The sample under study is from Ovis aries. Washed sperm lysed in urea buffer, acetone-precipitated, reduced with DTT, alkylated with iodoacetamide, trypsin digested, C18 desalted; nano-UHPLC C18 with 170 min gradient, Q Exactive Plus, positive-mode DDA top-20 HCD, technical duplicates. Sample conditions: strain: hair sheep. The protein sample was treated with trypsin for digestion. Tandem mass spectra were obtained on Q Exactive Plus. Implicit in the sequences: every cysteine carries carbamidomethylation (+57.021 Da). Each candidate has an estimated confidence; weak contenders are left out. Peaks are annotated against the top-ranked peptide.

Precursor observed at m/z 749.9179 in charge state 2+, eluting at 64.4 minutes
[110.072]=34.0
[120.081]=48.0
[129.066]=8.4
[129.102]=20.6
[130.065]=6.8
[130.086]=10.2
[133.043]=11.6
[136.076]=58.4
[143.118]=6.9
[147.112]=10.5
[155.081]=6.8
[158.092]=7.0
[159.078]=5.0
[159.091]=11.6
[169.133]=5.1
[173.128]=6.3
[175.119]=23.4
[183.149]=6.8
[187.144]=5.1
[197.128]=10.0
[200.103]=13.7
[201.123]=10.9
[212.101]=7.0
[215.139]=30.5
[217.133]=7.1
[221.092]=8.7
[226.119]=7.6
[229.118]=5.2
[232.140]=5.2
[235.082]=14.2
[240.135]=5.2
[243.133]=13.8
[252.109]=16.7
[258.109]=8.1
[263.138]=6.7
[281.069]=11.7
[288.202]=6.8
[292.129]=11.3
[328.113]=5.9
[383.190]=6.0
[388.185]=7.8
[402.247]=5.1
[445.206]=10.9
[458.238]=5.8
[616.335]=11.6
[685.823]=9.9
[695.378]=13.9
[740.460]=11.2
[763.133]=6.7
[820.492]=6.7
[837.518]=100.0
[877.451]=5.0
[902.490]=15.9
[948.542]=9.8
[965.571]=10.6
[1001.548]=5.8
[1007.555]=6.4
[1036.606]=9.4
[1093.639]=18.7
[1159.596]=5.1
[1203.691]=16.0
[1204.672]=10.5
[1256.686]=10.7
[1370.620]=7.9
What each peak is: 175.119 (y1 +R), 288.202 (y2 +L), 740.460 (y6), 837.518 (y7 +P), 965.571 (y8 +Q), 1036.606 (y9 +A), 1093.639 (y10 +G), 1256.686 (y11 +Y), 243.133 (b2 +EI), 158.092 (y1-NH3), 820.492 (y7-NH3), 948.542 (y8-NH3), 388.185 (b3-H2O), 445.206 (b4-H2O), 215.139 (a2), 129.066 (int(GA)), 200.103 (int(AQ)), 221.092 (int(YG)), 226.119 (int(QP)), 292.129 (int(YGA)), 136.076 (imm(Y))
Top candidate: EIYGAQPPIELLR (prob. 0.99)
Mods: none
Error: +1.4 ppm
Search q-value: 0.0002